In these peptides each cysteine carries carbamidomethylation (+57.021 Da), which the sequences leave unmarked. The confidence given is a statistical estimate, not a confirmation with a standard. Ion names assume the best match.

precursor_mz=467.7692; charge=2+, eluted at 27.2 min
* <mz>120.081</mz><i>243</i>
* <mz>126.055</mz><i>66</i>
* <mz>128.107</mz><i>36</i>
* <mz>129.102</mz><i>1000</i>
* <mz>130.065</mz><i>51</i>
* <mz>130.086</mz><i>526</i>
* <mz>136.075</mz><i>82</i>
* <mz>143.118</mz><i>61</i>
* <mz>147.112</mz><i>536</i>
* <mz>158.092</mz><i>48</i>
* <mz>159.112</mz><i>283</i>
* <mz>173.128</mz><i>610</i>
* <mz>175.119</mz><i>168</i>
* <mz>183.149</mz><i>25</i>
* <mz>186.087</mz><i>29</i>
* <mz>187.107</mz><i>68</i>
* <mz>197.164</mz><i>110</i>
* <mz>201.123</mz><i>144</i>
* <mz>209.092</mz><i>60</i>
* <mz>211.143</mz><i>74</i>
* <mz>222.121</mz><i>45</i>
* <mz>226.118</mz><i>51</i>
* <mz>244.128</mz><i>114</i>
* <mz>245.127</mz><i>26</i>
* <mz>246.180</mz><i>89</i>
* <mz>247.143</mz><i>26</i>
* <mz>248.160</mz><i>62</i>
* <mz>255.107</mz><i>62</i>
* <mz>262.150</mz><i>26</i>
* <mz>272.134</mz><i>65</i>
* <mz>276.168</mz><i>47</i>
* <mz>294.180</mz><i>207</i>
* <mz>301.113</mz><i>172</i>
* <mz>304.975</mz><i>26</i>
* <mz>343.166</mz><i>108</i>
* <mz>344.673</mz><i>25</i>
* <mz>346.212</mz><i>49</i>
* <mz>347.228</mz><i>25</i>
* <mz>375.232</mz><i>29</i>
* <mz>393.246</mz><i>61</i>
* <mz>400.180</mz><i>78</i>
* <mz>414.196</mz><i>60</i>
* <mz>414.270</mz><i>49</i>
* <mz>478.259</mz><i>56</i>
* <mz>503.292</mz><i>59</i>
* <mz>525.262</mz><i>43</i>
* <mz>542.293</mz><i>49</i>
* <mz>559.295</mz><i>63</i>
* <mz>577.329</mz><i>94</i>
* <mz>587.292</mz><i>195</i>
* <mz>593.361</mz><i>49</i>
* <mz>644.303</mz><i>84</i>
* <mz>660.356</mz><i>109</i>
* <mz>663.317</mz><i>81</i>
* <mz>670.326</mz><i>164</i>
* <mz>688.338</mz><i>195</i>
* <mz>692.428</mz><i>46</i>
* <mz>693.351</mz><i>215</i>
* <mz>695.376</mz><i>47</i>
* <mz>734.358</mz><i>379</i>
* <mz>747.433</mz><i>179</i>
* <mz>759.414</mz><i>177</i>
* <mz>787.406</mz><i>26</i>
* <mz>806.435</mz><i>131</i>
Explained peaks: y1 +K = 147.112; y2 +F = 294.180; y3 +V = 393.246; y6 +AND = 693.351; y7 +I = 806.435; b5 = 542.293; y1-18 = 129.102; y1-17 = 130.086; y2-18 = 276.168; b5-17 = 525.262; internal AND = 301.113; internal ANDV = 400.180; internal IAND = 414.196; imm F = 120.081
Top hit: KIANDVFK (confident)
Modifications: none | Monoisotopic mass: 933.5284 Da | Error: -4.8 ppm | Intensity explained: 41% | Cleavages seen: 5 of 7 | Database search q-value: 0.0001 | Species: Mus musculus | Observed mass: 933.524 Da | Residues whose order the peaks leave open: A3-D5

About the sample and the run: The sample derives from Mus musculus. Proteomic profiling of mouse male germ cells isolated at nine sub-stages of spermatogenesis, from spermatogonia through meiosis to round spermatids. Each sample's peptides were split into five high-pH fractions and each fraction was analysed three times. The digest was prepared with trypsin. The instrument was Q Exactive HF, and the fragmentation method was HCD.